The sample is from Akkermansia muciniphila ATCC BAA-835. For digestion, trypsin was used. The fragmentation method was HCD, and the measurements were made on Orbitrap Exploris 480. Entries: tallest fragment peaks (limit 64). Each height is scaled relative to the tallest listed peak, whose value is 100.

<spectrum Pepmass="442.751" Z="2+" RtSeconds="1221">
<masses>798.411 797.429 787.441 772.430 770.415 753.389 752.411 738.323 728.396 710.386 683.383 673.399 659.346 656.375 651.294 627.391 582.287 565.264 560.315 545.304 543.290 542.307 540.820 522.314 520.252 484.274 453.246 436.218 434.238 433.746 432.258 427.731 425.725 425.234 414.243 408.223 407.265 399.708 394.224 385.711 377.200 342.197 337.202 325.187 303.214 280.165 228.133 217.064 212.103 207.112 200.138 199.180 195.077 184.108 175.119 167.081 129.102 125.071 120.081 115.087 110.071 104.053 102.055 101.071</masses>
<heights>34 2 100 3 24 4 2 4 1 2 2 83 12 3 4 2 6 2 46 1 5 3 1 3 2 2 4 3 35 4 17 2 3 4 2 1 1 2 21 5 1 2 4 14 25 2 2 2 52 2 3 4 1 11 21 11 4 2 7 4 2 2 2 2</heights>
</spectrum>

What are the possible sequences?
PNLQEKR
Confidence: 99%

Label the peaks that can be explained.
y6 (787.44), y5 (673.40), b2 (212.10), y4 (560.32), precursor-NH3++ (434.24), y2 (303.21), y6-NH3 (770.42), y1 (175.12), y6++ (394.22), y3 (432.26), b3 (325.19), a2 (184.11), b5 (582.29), y6-NH3++ (385.71), y4-NH3 (543.29), precursor-H2O++ (433.75), y5++ (337.20), b4 (453.25), y5-NH3 (656.38), internal NL-CO (200.14), y4-H2O (542.31), b4-NH3 (436.22), b6 (710.39), b5-NH3 (565.26), y3-H2O (414.24), internal NL (228.13), imm. E (102.06), imm. Q (101.07), b2-NH3 (195.08)